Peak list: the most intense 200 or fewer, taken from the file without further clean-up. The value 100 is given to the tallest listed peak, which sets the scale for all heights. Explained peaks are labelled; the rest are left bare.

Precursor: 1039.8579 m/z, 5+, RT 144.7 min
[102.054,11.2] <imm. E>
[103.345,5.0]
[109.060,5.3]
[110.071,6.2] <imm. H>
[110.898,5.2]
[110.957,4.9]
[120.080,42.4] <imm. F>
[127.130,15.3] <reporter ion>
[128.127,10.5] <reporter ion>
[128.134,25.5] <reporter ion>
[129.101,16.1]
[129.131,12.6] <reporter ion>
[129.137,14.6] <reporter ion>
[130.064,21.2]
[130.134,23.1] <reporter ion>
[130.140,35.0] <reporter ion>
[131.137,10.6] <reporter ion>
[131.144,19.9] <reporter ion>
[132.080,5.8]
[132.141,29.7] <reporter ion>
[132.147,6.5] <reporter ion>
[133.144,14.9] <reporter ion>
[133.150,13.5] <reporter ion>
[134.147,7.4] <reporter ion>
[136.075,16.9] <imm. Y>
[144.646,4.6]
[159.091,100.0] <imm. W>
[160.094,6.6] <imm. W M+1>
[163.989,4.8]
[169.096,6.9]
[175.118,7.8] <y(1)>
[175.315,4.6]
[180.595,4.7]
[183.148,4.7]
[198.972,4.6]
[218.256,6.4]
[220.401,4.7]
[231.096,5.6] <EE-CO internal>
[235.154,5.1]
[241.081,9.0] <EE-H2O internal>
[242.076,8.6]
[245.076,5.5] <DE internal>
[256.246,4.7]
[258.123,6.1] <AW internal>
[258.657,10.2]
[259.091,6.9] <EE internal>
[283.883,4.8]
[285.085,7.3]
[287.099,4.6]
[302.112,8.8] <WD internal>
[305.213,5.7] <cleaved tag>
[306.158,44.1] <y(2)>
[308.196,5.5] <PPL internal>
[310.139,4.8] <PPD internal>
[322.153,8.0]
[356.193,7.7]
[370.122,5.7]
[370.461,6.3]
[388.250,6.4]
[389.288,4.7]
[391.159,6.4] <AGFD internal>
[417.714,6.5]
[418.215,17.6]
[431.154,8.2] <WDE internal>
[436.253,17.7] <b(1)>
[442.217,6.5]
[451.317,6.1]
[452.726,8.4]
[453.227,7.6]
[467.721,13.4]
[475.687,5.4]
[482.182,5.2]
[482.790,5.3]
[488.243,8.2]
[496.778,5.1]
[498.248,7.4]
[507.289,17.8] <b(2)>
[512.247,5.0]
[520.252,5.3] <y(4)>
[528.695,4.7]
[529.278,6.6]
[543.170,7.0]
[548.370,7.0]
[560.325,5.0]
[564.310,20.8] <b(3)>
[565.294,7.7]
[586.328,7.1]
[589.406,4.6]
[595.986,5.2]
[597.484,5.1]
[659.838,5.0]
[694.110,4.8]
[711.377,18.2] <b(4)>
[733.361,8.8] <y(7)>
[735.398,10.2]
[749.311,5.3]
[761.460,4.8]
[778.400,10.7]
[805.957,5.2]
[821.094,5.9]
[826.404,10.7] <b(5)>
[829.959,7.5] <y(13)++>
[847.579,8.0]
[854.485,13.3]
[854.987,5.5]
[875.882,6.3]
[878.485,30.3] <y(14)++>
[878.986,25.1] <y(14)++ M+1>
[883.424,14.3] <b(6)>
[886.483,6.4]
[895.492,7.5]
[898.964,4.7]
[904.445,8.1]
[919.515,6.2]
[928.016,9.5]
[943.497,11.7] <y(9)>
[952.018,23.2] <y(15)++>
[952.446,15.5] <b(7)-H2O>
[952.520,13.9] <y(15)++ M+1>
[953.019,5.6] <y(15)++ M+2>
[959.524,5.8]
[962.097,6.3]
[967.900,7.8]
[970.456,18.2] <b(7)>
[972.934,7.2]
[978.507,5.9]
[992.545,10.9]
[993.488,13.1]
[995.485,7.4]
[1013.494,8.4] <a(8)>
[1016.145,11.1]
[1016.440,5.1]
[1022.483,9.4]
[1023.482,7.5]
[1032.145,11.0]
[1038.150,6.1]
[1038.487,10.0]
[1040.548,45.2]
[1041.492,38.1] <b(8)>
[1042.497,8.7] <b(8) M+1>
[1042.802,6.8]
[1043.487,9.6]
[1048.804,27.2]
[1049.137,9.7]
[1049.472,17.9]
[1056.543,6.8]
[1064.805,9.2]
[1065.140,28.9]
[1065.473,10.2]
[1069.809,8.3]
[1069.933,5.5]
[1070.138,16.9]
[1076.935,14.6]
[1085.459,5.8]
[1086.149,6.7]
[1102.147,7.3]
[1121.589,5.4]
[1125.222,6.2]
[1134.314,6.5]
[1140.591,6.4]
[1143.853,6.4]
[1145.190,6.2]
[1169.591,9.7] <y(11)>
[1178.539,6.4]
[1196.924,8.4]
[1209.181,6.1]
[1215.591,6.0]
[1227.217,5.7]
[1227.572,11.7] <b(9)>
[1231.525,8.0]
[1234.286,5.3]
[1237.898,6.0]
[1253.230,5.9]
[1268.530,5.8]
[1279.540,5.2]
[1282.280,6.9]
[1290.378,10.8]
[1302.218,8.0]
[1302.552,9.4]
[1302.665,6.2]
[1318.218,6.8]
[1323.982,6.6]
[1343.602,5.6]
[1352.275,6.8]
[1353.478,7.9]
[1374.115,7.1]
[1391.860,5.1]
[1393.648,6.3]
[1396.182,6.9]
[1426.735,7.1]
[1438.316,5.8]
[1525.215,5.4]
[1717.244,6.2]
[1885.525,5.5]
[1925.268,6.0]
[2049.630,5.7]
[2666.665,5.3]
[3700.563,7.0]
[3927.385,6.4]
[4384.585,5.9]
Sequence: (tmtpro)-MAGFDGSAWDEEEEEPPDH(ox)QY(ph)Y(ph)NDFPGK(tmtpro)EPPLGGVVDMR
Confidence: low
Other contenders: (tmtpro)-MAGFDGSAW(ox)DEEEEEPPDHQY(ph)Y(ph)NDFPGK(tmtpro)EPPLGGVVDMR, very low; (tmtpro)-MAGFDGSAWDEEEEEPP(ox)DHQY(ph)Y(ph)NDFPGK(tmtpro)EPPLGGVVDMR, very low; (tmtpro)-MAGFDGSAWDEEEEEP(ox)PDHQY(ph)Y(ph)NDFPGK(tmtpro)EPPLGGVVDMR, very low
Taxon: Homo sapiens
Observed mass: 5194.253 Da

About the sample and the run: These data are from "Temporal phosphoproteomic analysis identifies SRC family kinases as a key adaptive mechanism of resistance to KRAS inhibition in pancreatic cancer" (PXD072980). The material is from Homo sapiens. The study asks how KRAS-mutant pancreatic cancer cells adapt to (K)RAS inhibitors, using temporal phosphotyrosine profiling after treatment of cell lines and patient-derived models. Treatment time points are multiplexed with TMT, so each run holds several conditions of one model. Proteins were subjected to digestion with trypsin. For these measurements the instrument was Orbitrap Exploris 480 and fragmentation was done by HCD.